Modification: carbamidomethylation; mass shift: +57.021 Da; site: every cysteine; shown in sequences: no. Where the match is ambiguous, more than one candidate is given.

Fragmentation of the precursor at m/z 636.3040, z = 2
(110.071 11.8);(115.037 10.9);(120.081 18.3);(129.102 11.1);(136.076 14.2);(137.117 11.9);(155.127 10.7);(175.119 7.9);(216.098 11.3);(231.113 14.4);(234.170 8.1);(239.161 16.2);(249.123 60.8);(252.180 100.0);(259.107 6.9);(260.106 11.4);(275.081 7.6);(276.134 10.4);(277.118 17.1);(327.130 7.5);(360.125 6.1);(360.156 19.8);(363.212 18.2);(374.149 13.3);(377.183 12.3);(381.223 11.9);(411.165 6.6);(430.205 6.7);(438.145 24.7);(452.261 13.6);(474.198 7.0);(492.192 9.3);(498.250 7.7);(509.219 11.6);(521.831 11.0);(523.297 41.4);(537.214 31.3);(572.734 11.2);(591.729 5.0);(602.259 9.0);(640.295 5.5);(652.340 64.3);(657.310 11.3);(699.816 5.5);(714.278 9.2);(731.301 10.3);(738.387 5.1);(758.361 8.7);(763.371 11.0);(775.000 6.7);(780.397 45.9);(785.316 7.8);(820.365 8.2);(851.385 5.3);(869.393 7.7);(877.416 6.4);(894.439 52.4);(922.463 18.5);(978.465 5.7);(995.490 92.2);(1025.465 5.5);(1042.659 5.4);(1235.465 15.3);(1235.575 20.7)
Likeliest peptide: EFTNQEAAEPK[Label:13C(6)15N(2)], 99%
Formula: C48[13C]6H82N12[15N]2O21
Calculated mass: 1270.5921 Da
Mass error: +1.1 ppm
Share of listed intensity explained: 61%
Cleavages seen: 9 of 10
Neutral mass: 1270.593 Da
Order not shown by the fragments: E1-F2
Ions assigned: {"252.180": "y2", "995.490": "y9", "652.340": "y6", "249.123": "a2", "894.439": "y8", "780.397": "y7", "523.297": "y5", "360.156": "b3-H2O", "120.081": "imm. F", "363.212": "y3-H2O", "277.118": "b2", "452.261": "y4", "137.117": "y1-H2O", "381.223": "y3", "216.098": "internal TN", "763.371": "y7-NH3", "155.127": "y1", "731.301": "b6-H2O", "602.259": "b5-H2O", "234.170": "y2-H2O", "498.250": "y9++", "474.198": "b4-H2O", "259.107": "b2-H2O", "877.416": "y8-NH3", "978.465": "y9-NH3"}

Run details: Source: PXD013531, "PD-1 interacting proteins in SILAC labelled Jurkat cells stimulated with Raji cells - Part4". The sample is from Homo sapiens. Sample conditions: strain: Jurkat T cells with heavy-labelled Raji B cells; material: PD-1-OST affinity-purified complexes from cell lysate; extract: Strep-Tactin affinity purification. The proteins were cleaved with trypsin. Tandem mass spectra were obtained on Orbitrap Fusion Lumos. Charge deconvolution was applied to those fragments whose charge was readable.